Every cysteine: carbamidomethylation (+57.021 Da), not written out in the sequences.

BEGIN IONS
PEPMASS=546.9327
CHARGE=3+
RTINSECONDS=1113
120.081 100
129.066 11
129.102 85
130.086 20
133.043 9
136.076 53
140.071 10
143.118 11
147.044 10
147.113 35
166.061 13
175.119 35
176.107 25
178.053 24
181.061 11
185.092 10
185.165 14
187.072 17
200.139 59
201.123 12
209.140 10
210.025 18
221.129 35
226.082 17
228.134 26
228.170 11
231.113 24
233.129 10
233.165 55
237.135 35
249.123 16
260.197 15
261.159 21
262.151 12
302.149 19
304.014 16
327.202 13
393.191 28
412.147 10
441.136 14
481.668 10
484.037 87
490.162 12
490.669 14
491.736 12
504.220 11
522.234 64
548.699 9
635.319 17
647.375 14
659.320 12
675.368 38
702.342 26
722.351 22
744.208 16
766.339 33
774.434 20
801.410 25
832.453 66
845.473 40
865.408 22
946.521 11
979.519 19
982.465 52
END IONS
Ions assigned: [(175.12, "y1 +R"), (262.15, "y2 +S"), (393.19, "y3 +M"), (522.23, "y4 +E"), (635.32, "y5 +I"), (722.35, "y6 +S"), (982.47, "y8 +PY"), (491.74, "y8++"), (504.22, "y4-H2O"), (226.08, "b2-H2O"), (412.15, "b4-H2O"), (136.08, "immonium Y")]
Shortlist:
* ENGEVKPYSIEMSR (confidence 99%)
PTMs: none | Calculated mass: 1637.7719 Da | Error: +2.7 ppm | Intensity explained: 20% | Backbone bonds with an ion: 7 of 13 | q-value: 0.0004 | Protein: COMM domain-containing protein 8 (COMMD8, Q9NX08) | Taxon: Homo sapiens | Observed mass: 1637.776 Da | Residues the ladder does not order: E1-K6, P7-Y8

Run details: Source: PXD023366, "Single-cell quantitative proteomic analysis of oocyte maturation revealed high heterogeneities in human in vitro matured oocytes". The origin of the sample is Homo sapiens. Single-cell label-free proteomics compared human oocytes at the germinal vesicle (immature) stage with metaphase II oocytes matured in vitro or in vivo, to describe protein changes during maturation and heterogeneity of in vitro matured oocytes. Several oocytes were often taken from the same donor. Conditions of this sample: material: oocyte (single cell); time: metaphase II; treatment: in vitro maturation. The protein sample was treated with trypsin for digestion. Instrument used: Q Exactive HF. Fragmentation used: HCD.